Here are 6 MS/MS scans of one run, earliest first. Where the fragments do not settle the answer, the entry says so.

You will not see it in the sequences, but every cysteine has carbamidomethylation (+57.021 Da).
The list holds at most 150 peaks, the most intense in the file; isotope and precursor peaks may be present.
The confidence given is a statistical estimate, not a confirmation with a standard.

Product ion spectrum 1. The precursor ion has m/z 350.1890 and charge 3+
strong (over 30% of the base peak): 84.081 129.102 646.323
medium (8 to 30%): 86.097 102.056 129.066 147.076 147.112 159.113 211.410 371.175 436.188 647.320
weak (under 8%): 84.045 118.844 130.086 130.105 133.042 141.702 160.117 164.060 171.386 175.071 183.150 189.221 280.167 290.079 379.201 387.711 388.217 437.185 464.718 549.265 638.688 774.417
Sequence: SSVKPICEK via the M+1 peak (confidence 0.99)
Observed mass: 1047.545 Da (M+1 peak)
Marked peaks:
| m/z | ion |
|---|---|
| 129.102 | y1-H2O |
| 646.323 | y5 |
| 84.081 | Imm-K-NH3 |
| 147.076 | a2 |
| 436.188 | y3 |
| 102.056 | Imm-E |
| 647.320 | y5 isotope |
| 86.097 | Imm-L/I |
| 147.112 | y1 |
| 371.175 | internal PIC |
| 175.071 | b2 |
| 130.086 | y1-NH3 |
| 84.045 | Imm-E-H2O |
| 379.201 | y6-NH3++ |
| 774.417 | y6 |
| 387.711 | y6++ |
| 549.265 | y4 |
| 133.042 | Imm-C(cam) |
| 130.105 | y1-H2O isotope |

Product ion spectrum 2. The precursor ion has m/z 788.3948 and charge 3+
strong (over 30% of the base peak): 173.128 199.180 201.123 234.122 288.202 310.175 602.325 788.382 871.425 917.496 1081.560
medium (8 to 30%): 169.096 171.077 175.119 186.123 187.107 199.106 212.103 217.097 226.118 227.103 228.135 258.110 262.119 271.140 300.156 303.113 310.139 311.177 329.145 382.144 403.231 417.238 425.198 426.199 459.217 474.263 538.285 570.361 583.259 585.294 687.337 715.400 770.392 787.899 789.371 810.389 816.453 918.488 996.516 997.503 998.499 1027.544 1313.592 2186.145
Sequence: TVAEQVQ(deam)APETYQTTIQADLR (confidence 0.50); or TVAEQ(deam)VQAPETYQTTIQADLR (confidence 0.35)
Observed mass: 2362.163 Da
Marked peaks for the leading candidate:
| m/z | ion |
|---|---|
| 288.202 | y2 |
| 917.496 | y8 |
| 602.325 | y5 |
| 173.128 | a2 |
| 201.123 | b2 |
| 816.453 | y7 |
| 175.119 | y1 |
| 715.400 | y6 |
| 329.145 | internal AEQ |
| 1027.544 | y9-H2O |
| 585.294 | y5-NH3 |
| 810.389 | b8-H2O |
| 403.231 | y3 |
| 474.263 | y4 |
| 300.156 | internal VAE |

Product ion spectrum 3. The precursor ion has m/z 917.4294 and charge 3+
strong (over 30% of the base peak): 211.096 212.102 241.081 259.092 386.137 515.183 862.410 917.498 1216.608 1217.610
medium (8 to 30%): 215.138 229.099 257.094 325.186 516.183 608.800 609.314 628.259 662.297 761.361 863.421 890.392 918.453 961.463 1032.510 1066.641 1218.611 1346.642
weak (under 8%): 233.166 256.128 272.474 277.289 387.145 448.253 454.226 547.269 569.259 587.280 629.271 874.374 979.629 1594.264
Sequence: CIEEIGTYDPNLEPSAVTVDEEAAK (confidence 0.90)
Observed mass: 2749.266 Da
Marked peaks:
| m/z | ion |
|---|---|
| 1216.608 | y12 |
| 1217.610 | y12 isotope |
| 862.410 | y8 |
| 325.186 | internal PNL |
| 1218.611 | y12 2nd isotope |
| 608.800 | y12++ |
| 662.297 | y6 |
| 761.361 | y7 |
| 961.463 | y9 |
| 863.421 | y8 isotope |
| 1032.510 | y10 |
| 454.226 | internal PNLE |
| 547.269 | y5 |
| 256.128 | internal PSA |

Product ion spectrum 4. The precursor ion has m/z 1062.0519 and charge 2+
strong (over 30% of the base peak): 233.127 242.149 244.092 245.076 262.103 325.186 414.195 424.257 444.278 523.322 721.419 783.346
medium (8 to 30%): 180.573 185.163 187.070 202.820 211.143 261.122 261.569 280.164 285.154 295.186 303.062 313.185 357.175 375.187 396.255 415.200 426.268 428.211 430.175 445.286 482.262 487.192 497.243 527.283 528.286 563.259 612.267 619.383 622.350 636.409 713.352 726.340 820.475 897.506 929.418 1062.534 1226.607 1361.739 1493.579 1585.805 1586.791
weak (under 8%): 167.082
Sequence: AVNEIGESEPSLPLNVVIQD (confidence 0.85)
Observed mass: 2122.089 Da; Peptide ends: one end was not made by the enzyme
Marked peaks:
| m/z | ion |
|---|---|
| 244.092 | y2-H2O |
| 325.186 | internal PLN |
| 424.257 | internal PLNV |
| 414.195 | b4 |
| 245.076 | y2-NH3 |
| 262.103 | y2 |
| 783.346 | b8-NH3 |
| 523.322 | internal PLNVV |
| 527.283 | b5 |
| 357.175 | y3-H2O |
| 285.154 | b3 |
| 636.409 | internal PLNVVI |
| 713.352 | b7 |
| 1226.607 | b12 |
| 313.185 | internal NVV |
| 375.187 | y3 |
| 929.418 | b9 |
| 426.268 | internal LNVV |
| 897.506 | y8 |
| 415.200 | b4 isotope |
| 528.286 | b5 isotope |

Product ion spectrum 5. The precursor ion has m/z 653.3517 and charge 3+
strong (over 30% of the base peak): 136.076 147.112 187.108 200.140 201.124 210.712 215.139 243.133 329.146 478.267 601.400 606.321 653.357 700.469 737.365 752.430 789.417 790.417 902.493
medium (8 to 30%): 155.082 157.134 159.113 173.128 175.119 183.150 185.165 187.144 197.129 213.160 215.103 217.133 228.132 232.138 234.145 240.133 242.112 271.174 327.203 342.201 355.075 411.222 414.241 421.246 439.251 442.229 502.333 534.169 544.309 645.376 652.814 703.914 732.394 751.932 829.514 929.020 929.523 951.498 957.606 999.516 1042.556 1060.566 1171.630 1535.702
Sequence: DVNIVDIQGTIGSTAQIGR via the M+1 peak (confidence 0.99)
Observed mass: 1957.033 Da (M+1 peak)
Marked peaks:
| m/z | ion |
|---|---|
| 789.417 | y8 |
| 187.108 | a2 |
| 329.146 | b3 |
| 790.417 | y8 isotope |
| 902.493 | y9 |
| 215.103 | b2 |
| 175.119 | y1 |
| 1060.566 | y11 |
| 327.203 | internal VNI |
| 232.138 | y2 |
| 732.394 | y7 |
| 442.229 | b4 |
| 645.376 | y6 |
| 544.309 | y5 |
| 1042.556 | y11-H2O |
| 1171.630 | y12-NH3 |

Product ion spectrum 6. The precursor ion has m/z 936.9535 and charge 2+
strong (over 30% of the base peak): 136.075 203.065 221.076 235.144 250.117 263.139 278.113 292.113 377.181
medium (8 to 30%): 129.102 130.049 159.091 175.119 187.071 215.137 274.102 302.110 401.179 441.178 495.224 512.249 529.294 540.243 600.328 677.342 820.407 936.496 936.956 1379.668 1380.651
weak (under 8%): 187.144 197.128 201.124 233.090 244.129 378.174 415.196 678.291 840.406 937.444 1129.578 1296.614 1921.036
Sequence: VYNYVDWIKDTIAAN(deam)S (confidence 0.90)
Observed mass: 1871.892 Da
Marked peaks:
| m/z | ion |
|---|---|
| 221.076 | y2 |
| 136.075 | Imm-Y |
| 377.181 | b3 |
| 235.144 | a2 |
| 278.113 | internal YN |
| 263.139 | b2 |
| 203.065 | y2-H2O |
| 250.117 | internal YN-CO |
| 292.113 | y3 |
| 302.110 | internal DW |
| 187.071 | internal AN(deam) |
| 540.243 | b4 |
| 512.249 | a4 |
| 820.407 | y8 |
| 159.091 | Imm-W |
| 274.102 | y3-H2O |
| 1379.668 | b11-H2O |
| 401.179 | internal VDW |
| 441.178 | internal YNY |
| 215.137 | internal TI |
| 1380.651 | b11-NH3 |
| 936.956 | parent++ |
| 244.129 | internal KD |
| 415.196 | internal DWI |
| 187.144 | internal TI-CO |
| 1296.614 | b10 |
| 197.128 | internal TI-H2O |

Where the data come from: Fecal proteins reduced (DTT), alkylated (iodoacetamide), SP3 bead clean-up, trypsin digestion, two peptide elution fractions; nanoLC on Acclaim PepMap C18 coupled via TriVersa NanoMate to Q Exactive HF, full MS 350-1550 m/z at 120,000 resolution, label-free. The sample: organism: human gut metagenome; material: feces; clinical group: idiopathic REM sleep behaviour disorder. Enzyme: trypsin. Mass spectrometer used: Q Exactive HF.